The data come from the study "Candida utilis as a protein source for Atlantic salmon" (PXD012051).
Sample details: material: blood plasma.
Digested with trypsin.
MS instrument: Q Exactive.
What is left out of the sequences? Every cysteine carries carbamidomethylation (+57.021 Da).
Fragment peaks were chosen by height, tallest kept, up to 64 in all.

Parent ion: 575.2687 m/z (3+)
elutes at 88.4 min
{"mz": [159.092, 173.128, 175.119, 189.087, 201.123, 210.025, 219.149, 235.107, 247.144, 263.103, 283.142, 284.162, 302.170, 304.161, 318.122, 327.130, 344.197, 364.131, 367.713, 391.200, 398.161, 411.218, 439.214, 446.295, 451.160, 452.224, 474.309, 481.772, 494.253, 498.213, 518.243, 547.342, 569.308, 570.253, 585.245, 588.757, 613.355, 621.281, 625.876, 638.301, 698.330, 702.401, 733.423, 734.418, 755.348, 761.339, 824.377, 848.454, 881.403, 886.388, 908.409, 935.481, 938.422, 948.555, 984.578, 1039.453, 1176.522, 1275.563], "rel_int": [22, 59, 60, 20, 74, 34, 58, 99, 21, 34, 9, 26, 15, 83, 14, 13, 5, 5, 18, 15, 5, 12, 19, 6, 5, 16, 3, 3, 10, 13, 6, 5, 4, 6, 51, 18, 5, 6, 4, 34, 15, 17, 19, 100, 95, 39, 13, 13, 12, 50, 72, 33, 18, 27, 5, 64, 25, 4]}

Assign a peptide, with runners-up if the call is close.
VFAMVHMFGGVEDER [99%]

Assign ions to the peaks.
175.119	y1
219.149	a2
247.144	b2
304.161	y2
439.214	internal AMVH
588.757	y10^2
638.301	y11^2
761.339	y7
908.409	y8
1039.453	y9
1176.522	y10
1275.563	y11

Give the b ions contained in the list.
b2.

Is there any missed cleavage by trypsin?
None present.